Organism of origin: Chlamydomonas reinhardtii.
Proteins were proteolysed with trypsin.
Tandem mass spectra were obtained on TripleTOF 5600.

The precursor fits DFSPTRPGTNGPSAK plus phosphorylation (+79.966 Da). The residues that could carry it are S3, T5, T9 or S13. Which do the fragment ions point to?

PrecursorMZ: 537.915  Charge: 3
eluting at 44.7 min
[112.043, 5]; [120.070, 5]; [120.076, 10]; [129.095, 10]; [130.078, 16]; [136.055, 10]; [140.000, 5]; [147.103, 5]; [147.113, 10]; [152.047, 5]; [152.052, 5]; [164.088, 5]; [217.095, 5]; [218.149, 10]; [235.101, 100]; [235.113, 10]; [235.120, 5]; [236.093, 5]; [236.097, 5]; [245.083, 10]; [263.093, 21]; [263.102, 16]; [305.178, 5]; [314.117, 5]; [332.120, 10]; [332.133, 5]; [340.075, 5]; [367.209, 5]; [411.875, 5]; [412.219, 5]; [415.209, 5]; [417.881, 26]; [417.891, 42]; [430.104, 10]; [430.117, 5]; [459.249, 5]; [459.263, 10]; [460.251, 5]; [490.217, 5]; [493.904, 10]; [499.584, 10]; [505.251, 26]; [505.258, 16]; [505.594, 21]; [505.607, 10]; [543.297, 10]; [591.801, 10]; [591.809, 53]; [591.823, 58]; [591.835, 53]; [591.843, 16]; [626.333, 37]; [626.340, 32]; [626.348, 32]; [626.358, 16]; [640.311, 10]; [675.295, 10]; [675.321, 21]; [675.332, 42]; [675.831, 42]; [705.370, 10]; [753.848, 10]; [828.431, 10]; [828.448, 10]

The answer is S3, corresponding to DFS[Phospho]PTRPGTNGPSAK. ion(s): b3 at 430.104, y11 2+ at 543.297 and y12 2+ at 591.809 | fits: S3 | does not fit: T5. b3 at 430.104, y11 2+ at 543.297 and y12 2+ at 591.809 can be matched with the modification on S3, but not with it on T9. S3, not S13, is consistent with b3 at 430.104, y5 at 459.263 and y12 2+ at 591.809.

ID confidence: 0.99
Explained peaks: 147.113: y1 | 218.149: y2 | 305.178: y3 | 459.263: y5 | 828.431: y9 | 543.297: y11 2+ | 591.809: y12 2+ | 675.321: y13 2+ | 263.102: b2 | 430.104: b3 | 626.333: y13-H3PO4 2+ | 332.120: b3-H3PO4 | 505.251: precursor-H3PO4 3+